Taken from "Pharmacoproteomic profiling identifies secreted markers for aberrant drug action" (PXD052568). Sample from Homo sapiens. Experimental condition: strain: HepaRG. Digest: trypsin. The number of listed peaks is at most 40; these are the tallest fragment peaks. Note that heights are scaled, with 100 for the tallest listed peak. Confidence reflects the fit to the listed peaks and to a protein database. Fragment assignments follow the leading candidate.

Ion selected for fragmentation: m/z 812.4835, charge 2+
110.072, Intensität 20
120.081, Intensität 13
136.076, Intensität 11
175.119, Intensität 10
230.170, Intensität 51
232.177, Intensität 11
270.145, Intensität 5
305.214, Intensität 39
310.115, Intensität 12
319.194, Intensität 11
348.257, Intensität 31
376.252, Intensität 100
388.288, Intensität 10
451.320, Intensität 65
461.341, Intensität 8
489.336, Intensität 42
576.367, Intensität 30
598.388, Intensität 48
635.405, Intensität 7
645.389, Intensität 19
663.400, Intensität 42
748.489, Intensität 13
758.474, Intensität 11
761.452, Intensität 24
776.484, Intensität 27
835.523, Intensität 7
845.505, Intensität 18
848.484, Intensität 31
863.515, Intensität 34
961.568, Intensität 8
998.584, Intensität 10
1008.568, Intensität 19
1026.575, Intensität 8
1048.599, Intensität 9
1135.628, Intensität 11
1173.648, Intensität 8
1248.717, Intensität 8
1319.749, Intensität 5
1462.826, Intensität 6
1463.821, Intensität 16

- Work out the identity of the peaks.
  120.081 is immonium F, 136.076 is immonium Y, 305.214 is whole tag, 348.257 is a1, 376.252 is b1, 451.320 is y1, 461.341 is a2, 489.336 is b2, 576.367 is b3, 598.388 is y2, 635.405 is a4, 645.389 is b4-H2O, 663.400 is b4, 748.489 is a5, 758.474 is b5-H2O, 761.452 is y3, 776.484 is b5, 835.523 is a6, 845.505 is b6-H2O, 848.484 is y4, 863.515 is b6, 961.568 is y5, 998.584 is a7, 1008.568 is b7-H2O, 1026.575 is b7, 1048.599 is y6, 1135.628 is y7, 1173.648 is b8, 1248.717 is y8

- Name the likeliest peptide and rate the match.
  1) (+304.21)-ALSSLSYFK(+304.21) (0.99)

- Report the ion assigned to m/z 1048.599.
  The ion at m/z 1048.599 is y6, corresponding to the last 6 residues (SLSYFK), charge 1+.

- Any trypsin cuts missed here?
  No missed cleavages.

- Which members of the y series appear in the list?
  y1, y2, y3, y4, y5, y6, y7 and y8.

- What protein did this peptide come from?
  Aminopeptidase N (ANPEP, P15144), residues 698 to 706.